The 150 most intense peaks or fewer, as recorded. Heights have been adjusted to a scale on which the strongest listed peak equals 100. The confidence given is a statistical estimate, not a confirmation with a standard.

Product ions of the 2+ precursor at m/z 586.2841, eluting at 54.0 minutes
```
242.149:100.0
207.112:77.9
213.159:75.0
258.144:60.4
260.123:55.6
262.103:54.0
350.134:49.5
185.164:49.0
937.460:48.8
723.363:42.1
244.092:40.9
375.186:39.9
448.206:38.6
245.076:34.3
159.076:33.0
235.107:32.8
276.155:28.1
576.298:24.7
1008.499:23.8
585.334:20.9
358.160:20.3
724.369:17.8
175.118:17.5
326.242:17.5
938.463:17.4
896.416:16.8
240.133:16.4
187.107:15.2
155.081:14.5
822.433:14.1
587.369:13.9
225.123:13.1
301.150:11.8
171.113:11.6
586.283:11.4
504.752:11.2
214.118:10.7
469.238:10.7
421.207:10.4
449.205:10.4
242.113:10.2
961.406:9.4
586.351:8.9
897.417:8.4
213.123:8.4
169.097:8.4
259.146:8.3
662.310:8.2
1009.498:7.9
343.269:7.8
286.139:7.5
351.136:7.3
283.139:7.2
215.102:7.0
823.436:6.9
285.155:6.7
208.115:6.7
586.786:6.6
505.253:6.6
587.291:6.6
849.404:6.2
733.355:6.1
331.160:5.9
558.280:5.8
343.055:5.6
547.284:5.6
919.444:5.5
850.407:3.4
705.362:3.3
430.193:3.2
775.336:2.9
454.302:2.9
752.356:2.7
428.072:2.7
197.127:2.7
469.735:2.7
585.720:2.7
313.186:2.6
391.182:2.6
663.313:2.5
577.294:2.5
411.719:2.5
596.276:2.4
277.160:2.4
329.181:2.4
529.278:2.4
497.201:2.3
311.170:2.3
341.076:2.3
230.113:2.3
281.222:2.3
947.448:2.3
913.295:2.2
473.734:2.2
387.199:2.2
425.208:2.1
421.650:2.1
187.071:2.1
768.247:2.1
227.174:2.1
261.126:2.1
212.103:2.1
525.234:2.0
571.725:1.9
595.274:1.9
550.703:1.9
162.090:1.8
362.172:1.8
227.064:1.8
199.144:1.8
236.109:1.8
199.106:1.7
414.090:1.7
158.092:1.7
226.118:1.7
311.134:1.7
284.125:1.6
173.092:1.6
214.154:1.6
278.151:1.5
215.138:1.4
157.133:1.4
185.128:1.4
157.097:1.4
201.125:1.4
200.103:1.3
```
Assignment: YADVFKGDEK
Conf.: 99%
Modifications: none
Formula: C53H78N12O18
Calculated mass: 1170.5557 Da
Bonds covered: 8 of 9
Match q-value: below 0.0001
Order not shown by the fragments: E9-K10
Fragment assignments: a_2 at 207.112, a_2 iso1 at 208.115, b_2 at 235.107, b_2 iso1 at 236.109, y_2-H2O at 258.144, y_2-H2O iso1 at 259.146, y_2 at 276.155, y_2 iso1 at 277.160, internal ADV at 286.139, internal KGD at 301.150, b_3 at 350.134, b_3 iso1 at 351.136, internal DVF at 362.172, y_3 at 391.182, y_7(2+) at 411.719, y_4-H2O at 430.193, y_4 at 448.206, y_4 iso1 at 449.205, y_8(2+) at 469.238, y_8(2+) iso1 at 469.735, y_9(2+) at 504.752, y_9(2+) iso1 at 505.253, y_5-H2O at 558.280, y_5 at 576.298, parent(2+) at 586.283, parent(2+) iso1 at 586.786, parent(2+) iso2 at 587.291, b_5 at 596.276, y_6-H2O at 705.362, y_6 at 723.363, y_6 iso1 at 724.369, y_7 at 822.433, y_7 iso1 at 823.436, b_8 at 896.416, b_8 iso1 at 897.417, y_8-H2O at 919.444, y_8 at 937.460, y_8 iso1 at 938.463, y_9 at 1008.499, y_9 iso1 at 1009.498

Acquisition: Organisms in this study: Alteromonas macleodii and Ruegeria pomeroyi DSS-3. Sample details: strain: DSS-3; material: cells; medium: acetate. Protease: trypsin. The data come from Orbitrap Fusion.